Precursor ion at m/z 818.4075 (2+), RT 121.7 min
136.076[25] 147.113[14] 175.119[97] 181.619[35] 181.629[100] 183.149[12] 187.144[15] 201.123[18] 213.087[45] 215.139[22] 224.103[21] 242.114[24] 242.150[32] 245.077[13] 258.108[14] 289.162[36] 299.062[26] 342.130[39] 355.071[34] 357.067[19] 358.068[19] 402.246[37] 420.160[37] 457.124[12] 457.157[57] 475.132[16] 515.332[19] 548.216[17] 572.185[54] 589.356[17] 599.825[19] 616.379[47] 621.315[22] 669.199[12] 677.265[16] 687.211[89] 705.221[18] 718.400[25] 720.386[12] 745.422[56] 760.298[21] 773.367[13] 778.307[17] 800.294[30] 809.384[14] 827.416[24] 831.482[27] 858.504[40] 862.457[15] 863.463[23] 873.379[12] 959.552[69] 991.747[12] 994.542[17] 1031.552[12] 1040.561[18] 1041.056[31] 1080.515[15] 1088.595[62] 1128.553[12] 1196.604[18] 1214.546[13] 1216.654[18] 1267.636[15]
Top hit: C(pyrocam)YLQETLETIINR
Confidence: likely
Observed mass: 1634.800 Da
Assigned peaks: 136.076 is imm(Y), 175.119 is y1, 289.162 is y2, 402.246 is y3, 420.160 is b3, 515.332 is y4, 548.216 is b4, 599.825 is y10-H2O²⁺, 616.379 is y5, 677.265 is b5, 745.422 is y6, 760.298 is b6-H2O, 778.307 is b6, 858.504 is y7, 873.379 is b7-H2O, 959.552 is y8, 1088.595 is y9, 1216.654 is y10

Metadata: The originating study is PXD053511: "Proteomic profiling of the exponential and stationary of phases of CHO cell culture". Sample from Cricetulus griseus. Recorded for this sample: strain: CHO-K1GS (non-antibody producing); material: cell pellet; medium: CD FortiCHO with 4 mM L-glutamine; treatment: cycloheximide before harvest; dose: 100 µg/ml for 5 min; time: 96 h (exponential phase). The digesting enzyme was trypsin. Instrument used: Orbitrap Eclipse. Fragmentation used: HCD.